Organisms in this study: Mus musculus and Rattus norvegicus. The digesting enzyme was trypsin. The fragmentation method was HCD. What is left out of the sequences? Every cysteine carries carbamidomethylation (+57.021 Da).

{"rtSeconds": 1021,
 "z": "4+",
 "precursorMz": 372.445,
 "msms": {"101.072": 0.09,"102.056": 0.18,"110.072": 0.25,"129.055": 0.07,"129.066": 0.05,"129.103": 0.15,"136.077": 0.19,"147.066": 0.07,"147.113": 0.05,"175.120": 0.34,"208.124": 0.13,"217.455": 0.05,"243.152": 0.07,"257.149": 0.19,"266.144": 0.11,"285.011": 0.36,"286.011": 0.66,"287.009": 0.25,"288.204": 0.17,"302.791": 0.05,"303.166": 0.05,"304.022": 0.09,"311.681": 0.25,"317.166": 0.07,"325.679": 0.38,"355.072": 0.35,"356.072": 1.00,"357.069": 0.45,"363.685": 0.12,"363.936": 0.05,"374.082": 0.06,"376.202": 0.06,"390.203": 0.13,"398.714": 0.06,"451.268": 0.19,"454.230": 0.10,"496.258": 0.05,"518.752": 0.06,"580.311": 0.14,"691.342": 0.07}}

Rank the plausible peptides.
- RRAEHEQEYIR	confident, 99%

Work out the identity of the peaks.
175.120 is y1, 288.204 is y2, 451.268 is y3, 580.311 is y4, 257.149 is b4++, 325.679 is b5++, 217.455 is b5+++, 390.203 is b6++, 454.230 is b7++, 518.752 is b8++, 691.342 is y5-NH3, 317.166 is b5-NH3++, 496.258 is precursor+++, 101.072 is Q immonium, 102.056 is E immonium, 110.072 is H immonium, 136.077 is Y immonium

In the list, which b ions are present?
b4, b5, b6, b7 and b8.

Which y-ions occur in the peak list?
y1, y2, y3 and y4.